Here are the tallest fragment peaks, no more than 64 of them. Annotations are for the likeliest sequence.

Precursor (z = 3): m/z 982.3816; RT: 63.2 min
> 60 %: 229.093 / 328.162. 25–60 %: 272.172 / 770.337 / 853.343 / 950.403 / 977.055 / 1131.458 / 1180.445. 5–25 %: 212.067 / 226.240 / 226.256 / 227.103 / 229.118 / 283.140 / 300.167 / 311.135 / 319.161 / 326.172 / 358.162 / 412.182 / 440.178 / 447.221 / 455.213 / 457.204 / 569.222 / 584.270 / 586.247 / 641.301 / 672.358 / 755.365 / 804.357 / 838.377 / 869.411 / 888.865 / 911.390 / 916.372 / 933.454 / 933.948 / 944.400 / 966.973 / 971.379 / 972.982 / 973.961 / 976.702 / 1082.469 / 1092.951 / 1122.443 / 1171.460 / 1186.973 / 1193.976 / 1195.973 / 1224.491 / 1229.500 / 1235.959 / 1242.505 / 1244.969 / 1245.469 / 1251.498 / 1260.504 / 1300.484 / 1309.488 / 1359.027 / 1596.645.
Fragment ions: 319.161 y3, 447.221 y4, 641.301 y6, 770.337 y7, 869.411 y8, 1180.445 y20(2+), 1244.969 y21(2+), 1309.488 y22(2+), 1359.027 y23(2+), 229.093 b2, 328.162 b3, 457.204 b4, 586.247 b5, 1131.458 y20-98(2+), 1195.973 y21-98(2+), 1235.959 y21-18(2+), 1260.504 y22-98(2+), 1300.484 y22-18(2+), 212.067 b2-17, 311.135 b3-17, 440.178 b4-17, 569.222 b5-17, 300.167 a3, 976.702 precursor-17(3+), 227.103 EP internal, 229.118 VE internal, 326.172 PEV internal, 358.162 VEE internal, 455.213 VEEP internal, 1245.469 y21(2+) iso1
Match: NNVEEPEVEIES(ph)DS(ph)ETDVEGHQGDK, 40% or NNVEEPEVEIESDS(ph)ET(ph)DVEGHQGDK, 25% or NNVEEPEVEIES(ph)DSET(ph)DVEGHQGDK, 25%
Observed mass: 2944.123 Da

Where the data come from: The sample originates from Arabidopsis thaliana. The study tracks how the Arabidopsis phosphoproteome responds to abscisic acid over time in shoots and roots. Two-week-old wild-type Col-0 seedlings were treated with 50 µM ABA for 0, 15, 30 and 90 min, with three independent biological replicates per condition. Recorded for this sample: strain: Col-0; genotype: wild type; material: root; treatment: abscisic acid (ABA); dose: 50 µM; time: 0 min; extract: phosphopeptide enrichment (HAMMOC). Digestion: trypsin. Spectra were recorded on Q Exactive using HCD fragmentation.